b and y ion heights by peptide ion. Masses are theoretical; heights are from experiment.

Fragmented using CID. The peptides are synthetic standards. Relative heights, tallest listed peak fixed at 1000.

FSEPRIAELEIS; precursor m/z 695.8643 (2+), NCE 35
- peak(219.134, 30) <y2>
- peak(348.177, 20) <y3>
- peak(364.150, 10) <b3>
- peak(461.261, 20) <y4>
- peak(514.293, 20) <y9++>
- peak(522.280, 30) <b9++>
- peak(578.814, 40) <y10++>
- peak(586.801, 590) <b10++>
- peak(590.303, 30) <y5>
- peak(617.304, 20) <b5>
- peak(622.330, 90) <y11++>
- peak(643.343, 1000) <b11++>
- peak(661.340, 20) <y6>
- peak(730.388, 20) <b6>
- peak(801.425, 20) <b7>
- peak(930.525, 40) <y8>
- peak(1027.578, 60) <y9>
- peak(1043.552, 100) <b9>
- peak(1172.595, 240) <b10>

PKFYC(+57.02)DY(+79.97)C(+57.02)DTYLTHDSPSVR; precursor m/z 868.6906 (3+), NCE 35
- peak(273.156, 13) <y5++>
- peak(330.669, 63) <y6++>
- peak(361.219, 38) <y3>
- peak(373.223, 152) <b3>
- peak(399.199, 152) <y7++>
- peak(406.176, 13) <b6++>
- peak(449.723, 114) <y8++>
- peak(458.272, 253) <y4>
- peak(506.265, 215) <y9++>
- peak(536.287, 253) <b4>
- peak(545.304, 899) <y5>
- peak(587.796, 114) <y10++>
- peak(607.706, 139) <b8++>
- peak(638.320, 570) <y11++>
- peak(660.331, 721) <y6>
- peak(665.219, 114) <b9++>
- peak(696.317, 203) <b5>
- peak(715.743, 127) <b10++>
- peak(775.849, 266) <y13++>
- peak(797.390, 899) <y7>
- peak(811.344, 367) <b6>
- peak(853.817, 165) <b12++>
- peak(897.364, 342) <y14++>
- peak(898.438, 696) <y8>
- peak(904.341, 101) <b13++>
- peak(954.877, 63) <y15++>
- peak(972.870, 240) <b14++>
- peak(1011.522, 392) <y9>
- peak(1030.384, 544) <b15++>
- peak(1034.892, 266) <y16++>
- peak(1054.374, 51) <b7>
- peak(1073.900, 228) <b16++>
- peak(1116.424, 582) <y17++>
- peak(1122.426, 51) <b17++>
- peak(1165.942, 25) <b18++>
- peak(1174.585, 63) <y10>
- peak(1189.958, 1000) <y18++>
- peak(1214.405, 51) <b8>
- peak(1215.476, 215) <b19++>
- peak(1275.633, 519) <y11>
- peak(1329.432, 392) <b9>
- peak(1390.660, 76) <y12>
- peak(1430.479, 25) <b10>
- peak(1593.543, 114) <b11>
- peak(1706.627, 101) <b12>
- peak(1793.720, 25) <y14>
- peak(1807.674, 38) <b13>

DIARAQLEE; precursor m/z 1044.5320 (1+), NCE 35
- peak(456.257, 50) <b4>
- peak(655.352, 20) <b6>
- peak(745.384, 30) <y6>
- peak(768.436, 50) <b7>
- peak(816.421, 70) <y7>
- peak(897.479, 400) <b8>
- peak(929.505, 1000) <y8>

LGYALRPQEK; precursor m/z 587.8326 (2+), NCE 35
- peak(276.155, 90) <y2>
- peak(329.188, 10) <y5++>
- peak(334.176, 230) <b3>
- peak(385.730, 50) <y6++>
- peak(386.229, 40) <b7++>
- peak(404.214, 30) <y3>
- peak(405.213, 170) <b4>
- peak(421.248, 280) <y7++>
- peak(450.259, 40) <b8++>
- peak(501.267, 880) <y4>
- peak(502.780, 1000) <y8++>
- peak(514.780, 140) <b9++>
- peak(518.297, 100) <b5>
- peak(531.291, 530) <y9++>
- peak(657.368, 670) <y5>
- peak(674.398, 1000) <b6>
- peak(770.452, 690) <y6>
- peak(771.451, 270) <b7>
- peak(841.489, 640) <y7>
- peak(899.510, 380) <b8>
- peak(1004.552, 150) <y8>
- peak(1028.552, 580) <b9>
- peak(1061.574, 140) <y9>

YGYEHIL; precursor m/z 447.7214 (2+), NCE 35
- peak(132.102, 60) <y1>
- peak(221.092, 480) <b2>
- peak(245.186, 110) <y2>
- peak(325.632, 60) <b5++>
- peak(337.679, 120) <y5++>
- peak(366.190, 10) <y6++>
- peak(382.245, 550) <y3>
- peak(384.155, 130) <b3>
- peak(511.287, 400) <y4>
- peak(513.198, 50) <b4>
- peak(650.257, 370) <b5>
- peak(674.351, 1000) <y5>
- peak(731.372, 900) <y6>
- peak(763.341, 350) <b6>

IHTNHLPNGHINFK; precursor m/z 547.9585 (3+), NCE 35
- peak(251.150, 210) <b2>
- peak(294.181, 20) <y2>
- peak(302.154, 90) <b5++>
- peak(329.687, 20) <y5++>
- peak(352.198, 10) <b3>
- peak(358.696, 160) <b6++>
- peak(407.222, 10) <b7++>
- peak(408.224, 30) <y3>
- peak(464.243, 1000) <b8++>
- peak(466.241, 60) <b4>
- peak(492.754, 20) <b9++>
- peak(520.288, 150) <y9++>
- peak(521.308, 60) <y4>
- peak(561.284, 30) <b10++>
- peak(588.817, 60) <y10++>
- peak(603.300, 220) <b5>
- peak(617.826, 40) <b11++>
- peak(645.839, 100) <y11++>
- peak(658.367, 40) <y5>
- peak(674.847, 60) <b12++>
- peak(696.363, 960) <y12++>
- peak(715.389, 60) <y6>
- peak(716.384, 290) <b6>
- peak(748.381, 90) <b13++>
- peak(764.892, 50) <y13++>
- peak(829.432, 40) <y7>
- peak(926.484, 470) <y8>
- peak(927.480, 210) <b8>
- peak(984.501, 10) <b9>
- peak(1039.568, 10) <y9>